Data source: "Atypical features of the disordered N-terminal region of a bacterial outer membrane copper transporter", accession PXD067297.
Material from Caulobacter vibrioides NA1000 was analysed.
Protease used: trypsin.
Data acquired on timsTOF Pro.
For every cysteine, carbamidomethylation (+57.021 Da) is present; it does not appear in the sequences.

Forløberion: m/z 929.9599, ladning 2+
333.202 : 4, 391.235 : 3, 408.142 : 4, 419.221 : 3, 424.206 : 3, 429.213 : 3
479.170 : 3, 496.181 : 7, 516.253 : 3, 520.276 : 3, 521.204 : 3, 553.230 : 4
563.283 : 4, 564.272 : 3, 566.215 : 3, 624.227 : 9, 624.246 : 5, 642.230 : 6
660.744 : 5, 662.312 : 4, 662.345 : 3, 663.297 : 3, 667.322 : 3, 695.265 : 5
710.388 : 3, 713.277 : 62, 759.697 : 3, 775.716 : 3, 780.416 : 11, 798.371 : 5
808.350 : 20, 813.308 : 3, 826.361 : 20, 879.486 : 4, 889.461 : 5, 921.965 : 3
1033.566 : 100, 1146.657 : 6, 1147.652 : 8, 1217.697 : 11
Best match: DYQ[+0.9840]SFAIPGVASTFNLK (0.85); anything else (0.15)
Molecular formula: C86H127N19O27; Mass error: -5.2 ppm; Share of listed intensity explained: 75%; Backbone bonds with an ion: 6 of 16; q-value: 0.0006; Protein match: TonB dependent receptor (CCNA_03615, A0A0H3CDK2); Residues: 418-434; Residues whose order the peaks leave open: D1-Q3, S4-F5, P8-G9, A11-K17
Ion assignments:
y10: 1033.57
b6: 713.28
b7: 826.36
b7-H2O: 808.35
y7: 780.42
y12: 1217.70
b5-H2O: 624.23
y11+i: 1147.65
b5: 642.23
y11: 1146.66
b6-H2O: 695.27
a7: 798.37
b3: 408.14
y8: 879.49